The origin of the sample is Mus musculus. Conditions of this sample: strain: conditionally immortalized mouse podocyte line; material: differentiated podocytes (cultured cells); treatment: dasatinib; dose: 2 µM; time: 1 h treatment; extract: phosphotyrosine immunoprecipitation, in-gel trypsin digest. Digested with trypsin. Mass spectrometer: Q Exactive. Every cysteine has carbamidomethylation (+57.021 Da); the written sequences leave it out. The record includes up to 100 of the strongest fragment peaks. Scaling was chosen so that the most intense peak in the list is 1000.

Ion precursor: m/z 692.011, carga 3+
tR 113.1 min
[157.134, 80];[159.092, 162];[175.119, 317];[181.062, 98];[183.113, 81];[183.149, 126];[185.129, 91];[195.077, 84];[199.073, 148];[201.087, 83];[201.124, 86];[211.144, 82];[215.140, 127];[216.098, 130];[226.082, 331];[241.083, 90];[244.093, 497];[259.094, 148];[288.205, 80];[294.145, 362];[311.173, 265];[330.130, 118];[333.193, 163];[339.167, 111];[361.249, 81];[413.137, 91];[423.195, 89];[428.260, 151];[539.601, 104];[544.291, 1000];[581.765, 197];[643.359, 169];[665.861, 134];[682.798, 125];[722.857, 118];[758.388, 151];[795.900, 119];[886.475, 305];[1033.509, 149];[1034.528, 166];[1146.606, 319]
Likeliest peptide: ENLEEEAIIM[Oxidation]KDVPNWK
P(correct): 0.99
Also possible: n/a
Mods: oxidation on M10 | Chemical formula: C91H144N22O31S | Calculated mass: 2073.0089 Da | Explained intensity: 61% | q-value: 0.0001 | Protein match: NADH dehydrogenase [ubiquinone] 1 alpha subcomplex subunit 13 (Ndufa13, Q9ERS2) | Location: 89-105 | Observed mass: 2073.011 Da | Stretches of unproven order: E1-N2, L3-E6, A7-I8, P14-N15, W16-K17
What each peak is:
- y4+, 544.291
- b2+, 244.093
- b2-H2O+, 226.082
- y9+, 1146.606
- y7+, 886.475
- int(VPN), 311.173
- y5+, 643.359
- y2+, 333.193
- immonium W, 159.092
- y6+, 758.388
- y8+, 1033.509
- int(EE), 259.094
- y11++, 665.861
- a2+, 216.098
- int(EEA), 330.130
- b3-H2O+, 339.167
- int(AI), 185.129
- int(EE-H2O), 241.083
- int(EA), 201.087
- int(AI-CO), 157.134